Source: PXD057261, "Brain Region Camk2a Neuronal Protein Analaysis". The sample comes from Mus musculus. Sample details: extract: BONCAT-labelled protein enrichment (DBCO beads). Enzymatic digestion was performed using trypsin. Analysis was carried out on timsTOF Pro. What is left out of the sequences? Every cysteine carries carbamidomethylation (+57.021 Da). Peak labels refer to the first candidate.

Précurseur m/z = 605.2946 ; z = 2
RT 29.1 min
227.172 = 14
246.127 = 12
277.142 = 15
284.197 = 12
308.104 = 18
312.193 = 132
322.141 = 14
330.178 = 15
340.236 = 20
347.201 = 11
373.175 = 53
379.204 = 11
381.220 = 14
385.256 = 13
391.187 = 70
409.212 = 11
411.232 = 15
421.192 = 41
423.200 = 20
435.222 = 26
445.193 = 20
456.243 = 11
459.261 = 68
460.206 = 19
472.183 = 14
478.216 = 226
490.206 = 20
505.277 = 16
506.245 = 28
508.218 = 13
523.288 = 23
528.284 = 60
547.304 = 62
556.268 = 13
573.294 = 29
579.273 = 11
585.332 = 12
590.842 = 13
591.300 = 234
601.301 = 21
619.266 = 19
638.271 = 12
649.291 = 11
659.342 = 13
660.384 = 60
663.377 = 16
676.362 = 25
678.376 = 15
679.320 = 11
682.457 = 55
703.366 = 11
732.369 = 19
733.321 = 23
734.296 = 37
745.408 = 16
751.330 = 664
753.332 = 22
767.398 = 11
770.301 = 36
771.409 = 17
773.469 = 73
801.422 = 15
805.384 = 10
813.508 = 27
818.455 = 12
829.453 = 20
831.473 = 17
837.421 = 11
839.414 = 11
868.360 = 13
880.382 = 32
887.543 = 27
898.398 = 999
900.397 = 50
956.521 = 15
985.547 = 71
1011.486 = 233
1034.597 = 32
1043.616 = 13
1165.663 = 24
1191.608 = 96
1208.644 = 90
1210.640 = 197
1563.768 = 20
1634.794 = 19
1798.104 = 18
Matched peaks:
284.20,a3
312.19,b3
373.18,y3-H2O
391.19,y3
421.19,int. LFC
445.19,int. LSED
459.26,b4
460.21,y4-H2O
478.22,y4
506.25,y8(2+)
573.29,y5-H2O
591.30,y5
732.37,b6
733.32,y6-H2O
751.33,y6
880.38,y7-H2O
898.40,y7
1011.49,y8
Assignment: [Formyl]-AVLFCLSEDK (confidence 90%)
Mods: formylation on the N-terminus | Molecular formula: C53H84N12O18S | Bonds covered: 6 of 9 | Species: Mus musculus | Neutral mass: 1208.575 Da | Order not fixed by the main ion series: A1-V2, E8-K10